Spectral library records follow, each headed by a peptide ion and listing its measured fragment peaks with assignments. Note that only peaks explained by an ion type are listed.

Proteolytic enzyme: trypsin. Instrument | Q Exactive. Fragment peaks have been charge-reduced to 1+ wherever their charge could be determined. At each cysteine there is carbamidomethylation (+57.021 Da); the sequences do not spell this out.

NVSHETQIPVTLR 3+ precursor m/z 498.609
  585.368[100] = y5
  186.123[17] = a2
  175.118[16] = y1
  169.133[15] = internal PV-CO
  389.248[15] = y3
  796.354[14] = b7
  110.071[13] = immonium H
  197.127[11] = internal PV
  488.316[11] = y4
  201.122[8] = internal VT
  225.097[7] = internal SH
  101.071[7] = immonium Q
  214.118[7] = b2
  778.345[7] = b7-H2O
  187.143[6] = internal TL-CO
  567.248[6] = b5
  298.175[5] = internal PVT
  354.138[5] = internal SHE
  668.295[5] = b6
  215.138[4] = internal TL
  568.343[4] = y5-NH3
  158.092[4] = y1-NH3
  779.333[4] = b7-NH3
Chance of being right: 99%